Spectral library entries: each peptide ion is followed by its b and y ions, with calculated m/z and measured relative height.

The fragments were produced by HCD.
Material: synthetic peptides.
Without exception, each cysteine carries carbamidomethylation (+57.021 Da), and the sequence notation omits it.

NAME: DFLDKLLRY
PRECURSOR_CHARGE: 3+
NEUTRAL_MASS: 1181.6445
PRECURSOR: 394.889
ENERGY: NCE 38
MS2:
1) 182.081  40 y1
2) 263.103  70 b2
3) 338.182  150 y2
4) 346.726  90 y5^2
5) 404.240  100 y6^2
6) 451.266  720 y3
7) 460.782  50 y7^2
8) 564.350  1000 y4
9) 692.445  450 y5
10) 807.472  440 y6
11) 920.556  30 y7
$$$$

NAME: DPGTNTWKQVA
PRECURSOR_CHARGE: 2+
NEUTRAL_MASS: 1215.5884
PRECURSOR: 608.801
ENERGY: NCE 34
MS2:
1) 159.095  424 imm. W
2) 189.123  576 y2
3) 213.087  1000 b2
4) 270.108  661 b3
5) 317.182  136 y3
6) 371.156  441 b4
7) 445.277  508 y4
8) 450.714  102 b8^2
9) 485.199  288 b5
10) 514.743  203 b9^2
11) 551.288  102 y10^2
12) 564.278  153 b10^2
13) 586.247  525 b6
14) 631.356  169 y5
15) 732.404  136 y6
16) 772.326  661 b7
17) 846.447  136 y7
18) 900.421  610 b8
19) 1004.516  186 y9
20) 1028.480  373 b9
$$$$

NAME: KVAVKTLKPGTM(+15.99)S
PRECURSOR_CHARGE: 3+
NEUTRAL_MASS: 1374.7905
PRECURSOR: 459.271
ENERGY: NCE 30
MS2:
1) 106.050  632 y1
2) 228.171  263 b2
3) 253.085  263 y2
4) 299.208  211 b3
5) 314.213  105 b6^2
6) 354.133  53 y3
7) 398.276  369 b4
8) 425.721  53 y8^2
9) 434.803  53 b8^2
10) 489.768  211 y9^2
11) 508.207  1000 y5
12) 526.371  474 b5
13) 539.302  105 y10^2
14) 562.364  211 b11^2
15) 574.821  369 y11^2
16) 624.355  474 y12^2
17) 635.881  158 b12^2
18) 636.302  421 y6
19) 740.503  105 b7
20) 749.386  369 y7
21) 850.434  316 y8
$$$$

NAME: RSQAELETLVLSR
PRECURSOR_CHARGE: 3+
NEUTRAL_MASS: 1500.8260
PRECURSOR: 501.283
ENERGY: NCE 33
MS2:
1) 175.119  150 y1
2) 186.603  20 b3^2
3) 222.122  20 b4^2
4) 237.655  20 y4^2
5) 244.140  30 b2
6) 262.151  190 y2
7) 286.643  60 b5^2
8) 343.185  20 b6^2
9) 372.199  100 b3
10) 375.235  580 y3
11) 407.706  30 b7^2
12) 443.236  220 b4
13) 458.230  70 b8^2
14) 474.303  1000 y4
15) 572.279  870 b5
16) 587.388  340 y5
17) 685.363  410 b6
18) 688.435  480 y6
19) 814.405  330 b7
20) 817.478  170 y7
21) 915.453  210 b8
22) 930.562  40 y8
23) 1028.537  90 b9
24) 1127.605  10 b10
$$$$

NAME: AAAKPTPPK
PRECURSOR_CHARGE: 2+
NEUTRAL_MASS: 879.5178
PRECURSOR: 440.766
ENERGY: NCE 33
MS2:
1) 143.081  280 b2
2) 147.113  450 y1
3) 244.166  430 y2
4) 319.187  100 b7^2
5) 341.218  1000 y3
6) 342.214  140 b4
7) 369.729  50 y7^2
8) 405.248  60 y8^2
9) 439.266  60 b5
10) 539.319  350 y5
11) 540.314  470 b6
12) 637.367  50 b7
13) 667.414  100 y6
14) 738.451  180 y7
15) 809.488  50 y8
$$$$